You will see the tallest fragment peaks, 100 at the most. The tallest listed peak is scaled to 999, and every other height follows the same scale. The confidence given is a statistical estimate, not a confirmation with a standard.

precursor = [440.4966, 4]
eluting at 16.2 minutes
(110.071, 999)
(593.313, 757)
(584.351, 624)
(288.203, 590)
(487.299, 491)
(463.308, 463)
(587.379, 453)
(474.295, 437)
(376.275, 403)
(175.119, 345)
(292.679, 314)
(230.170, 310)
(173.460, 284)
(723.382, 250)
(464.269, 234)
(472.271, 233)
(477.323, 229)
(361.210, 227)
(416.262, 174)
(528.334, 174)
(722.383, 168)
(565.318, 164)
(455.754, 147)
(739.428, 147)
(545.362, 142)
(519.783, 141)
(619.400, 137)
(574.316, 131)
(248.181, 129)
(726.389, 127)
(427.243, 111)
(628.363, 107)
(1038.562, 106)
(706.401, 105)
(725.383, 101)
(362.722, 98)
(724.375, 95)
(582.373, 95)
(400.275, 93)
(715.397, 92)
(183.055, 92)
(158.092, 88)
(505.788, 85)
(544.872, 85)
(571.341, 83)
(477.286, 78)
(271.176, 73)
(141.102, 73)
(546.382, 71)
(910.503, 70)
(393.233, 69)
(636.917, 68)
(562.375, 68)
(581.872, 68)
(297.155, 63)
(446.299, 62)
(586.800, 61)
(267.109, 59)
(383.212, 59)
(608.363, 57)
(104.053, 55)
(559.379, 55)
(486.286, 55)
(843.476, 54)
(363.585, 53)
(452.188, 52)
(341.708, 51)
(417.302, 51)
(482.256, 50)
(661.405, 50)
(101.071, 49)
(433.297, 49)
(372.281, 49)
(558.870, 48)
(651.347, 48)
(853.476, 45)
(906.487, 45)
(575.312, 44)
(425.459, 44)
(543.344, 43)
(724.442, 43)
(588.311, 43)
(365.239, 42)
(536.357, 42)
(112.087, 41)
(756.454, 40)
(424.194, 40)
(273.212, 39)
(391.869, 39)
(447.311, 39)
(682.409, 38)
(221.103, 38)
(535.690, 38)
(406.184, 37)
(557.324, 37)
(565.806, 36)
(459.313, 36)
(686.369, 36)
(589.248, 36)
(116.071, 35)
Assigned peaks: 175.119 = y1; 288.203 = y2; 416.262 = y3; 487.299 = y4; 584.351 = y5; 292.679 = y5++; 906.487 = y8; 586.800 = y10++; 361.210 = b1; 474.295 = b2; 587.379 = b3; 724.442 = b4; 362.722 = b4++; 853.476 = b5; 427.243 = b5++; 910.503 = b6; 455.754 = b6++; 1038.562 = b7; 519.783 = b7++; 588.311 = b8++; 158.092 = y1-NH3; 271.176 = y2-NH3; 446.299 = a2; 559.379 = a3; 267.109 = internal-HE; 297.155 = internal-PAQ; 452.188 = internal-HEGQ; 101.071 = Imm-Q; 104.053 = Imm-M; 110.071 = Imm-H; 112.087 = Imm-R-NH3; 230.170 = tag ion
Possible identities:
1. [TMT6plex]-MLLHEGQHPAQLR (prob. 99%)
Modifications: a TMT 6/10/11-plex tag on the N-terminus; Precursor mass error: +0.6 ppm; Intensity explained: 48%; Backbone bonds with an ion: 12 of 12; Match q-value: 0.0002; Neutral mass: 1757.957 Da; Residues whose order the peaks leave open: none

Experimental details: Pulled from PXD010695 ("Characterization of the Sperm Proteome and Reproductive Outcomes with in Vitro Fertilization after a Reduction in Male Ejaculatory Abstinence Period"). Sample from Homo sapiens. The sample: material: sperm from semen; clinical group: normal. The digesting enzyme was trypsin. The fragmentation method was HCD, and the measurements were made on Orbitrap Fusion.